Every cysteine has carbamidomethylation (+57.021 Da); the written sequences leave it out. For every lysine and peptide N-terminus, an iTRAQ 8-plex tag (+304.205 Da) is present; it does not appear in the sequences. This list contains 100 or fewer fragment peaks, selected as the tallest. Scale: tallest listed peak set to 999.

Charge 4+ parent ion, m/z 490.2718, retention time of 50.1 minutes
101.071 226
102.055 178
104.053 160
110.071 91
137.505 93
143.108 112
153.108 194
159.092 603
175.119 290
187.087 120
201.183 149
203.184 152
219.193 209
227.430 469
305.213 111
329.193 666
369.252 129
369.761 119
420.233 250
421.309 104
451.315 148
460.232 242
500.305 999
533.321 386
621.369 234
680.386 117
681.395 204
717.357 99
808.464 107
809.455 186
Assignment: KFDIEAWMPGR (confidence 0.98)
PTMs: only the fixed ones
Formula: C76[13C]14H140N22[15N]2O22S
Explained intensity: 50%
Bond coverage: 5 of 10
Protein: Serine--tRNA ligase, mitochondrial (SARS2, A0A452FZH7)
Protein positions: 415-425
Protein's organism: Capra hircus
Measured neutral mass: 1957.058 Da
Residues whose order the peaks leave open: K1-D3, I4-E5, A6-W7, P9-G10
Fragment assignments: b3^2+ at 500.305, y3 at 329.193, imm W at 159.092, y1 at 175.119, y4 at 460.232, b5^2+ at 621.369, imm E at 102.055, imm M at 104.053, whole tag at 305.213, y6 at 717.357

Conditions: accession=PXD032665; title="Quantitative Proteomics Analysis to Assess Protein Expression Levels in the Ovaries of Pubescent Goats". The sample under study is from Capra hircus. Sample details: strain: Anhui white goat; material: ovary; itraq mix: prepubertal and pubertal ovaries. Digested with trypsin. Instrument | Q Exactive HF.